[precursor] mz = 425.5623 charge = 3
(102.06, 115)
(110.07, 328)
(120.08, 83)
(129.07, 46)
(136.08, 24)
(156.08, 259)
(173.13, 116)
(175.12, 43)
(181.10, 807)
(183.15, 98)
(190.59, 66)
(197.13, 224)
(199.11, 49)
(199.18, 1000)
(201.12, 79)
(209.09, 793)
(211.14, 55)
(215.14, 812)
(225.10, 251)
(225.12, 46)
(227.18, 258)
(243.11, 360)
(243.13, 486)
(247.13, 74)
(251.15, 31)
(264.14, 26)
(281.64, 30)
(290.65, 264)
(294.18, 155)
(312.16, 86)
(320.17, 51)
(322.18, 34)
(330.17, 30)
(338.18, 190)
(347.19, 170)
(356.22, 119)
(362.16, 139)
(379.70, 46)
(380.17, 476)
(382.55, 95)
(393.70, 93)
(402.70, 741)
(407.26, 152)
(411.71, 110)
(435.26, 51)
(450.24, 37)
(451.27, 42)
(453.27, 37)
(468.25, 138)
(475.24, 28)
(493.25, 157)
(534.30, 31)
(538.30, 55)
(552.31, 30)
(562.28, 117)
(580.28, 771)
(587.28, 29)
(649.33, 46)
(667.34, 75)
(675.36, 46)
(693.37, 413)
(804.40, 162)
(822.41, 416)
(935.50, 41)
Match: EPLIEISLHSH, 99%
Modified residues: none
Formula: C57H91N15O18
Matched intensity: 83%
Bond coverage: 9 of 10
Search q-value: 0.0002
Neutral mass: 1273.665 Da
Fragment assignments:
(102.06, 115) a1
(110.07, 328) imm. H
(120.08, 83) n/a
(129.07, 46) n/a
(136.08, 24) n/a
(156.08, 259) y1
(173.13, 116) internal IS-CO
(175.12, 43) n/a
(181.10, 807) n/a
(183.15, 98) internal PL-CO
(190.59, 66) y3^2
(197.13, 224) n/a
(199.11, 49) a2
(199.18, 1000) internal LI-CO
(201.12, 79) internal IS
(209.09, 793) b2-H2O
(211.14, 55) internal PL
(215.14, 812) internal IE-CO
(225.10, 251) y2-H2O
(225.12, 46) internal IE-H2O
(227.18, 258) internal LI
(243.11, 360) y2
(243.13, 486) internal IE
(247.13, 74) y4^2
(251.15, 31) internal LH
(264.14, 26) n/a
(281.64, 30) y5-H2O^2
(290.65, 264) y5^2
(294.18, 155) n/a
(312.16, 86) internal EIS-H2O
(320.17, 51) n/a
(322.18, 34) b3-H2O
(330.17, 30) internal EIS
(338.18, 190) y6-H2O^2
(347.19, 170) y6^2
(356.22, 119) internal LIE
(362.16, 139) y3-H2O
(379.70, 46) n/a
(380.17, 476) y3
(382.55, 95) y10^3
(393.70, 93) n/a
(402.70, 741) y7-H2O^2
(407.26, 152) n/a
(411.71, 110) y7^2
(435.26, 51) b4-H2O
(450.24, 37) n/a
(451.27, 42) internal ISLH
(453.27, 37) b4
(468.25, 138) y8^2
(475.24, 28) y4-H2O
(493.25, 157) y4
(534.30, 31) n/a
(538.30, 55) n/a
(552.31, 30) n/a
(562.28, 117) y5-H2O
(580.28, 771) y5
(587.28, 29) n/a
(649.33, 46) n/a
(667.34, 75) n/a
(675.36, 46) y6-H2O
(693.37, 413) y6
(804.40, 162) y7-H2O
(822.41, 416) y7
(935.50, 41) y8

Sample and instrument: The sample is from Methylocystis hydrogenophila. Sample details: strain: SC2; material: cells. Protein cleavage by trypsin. The instrument was Q Exactive.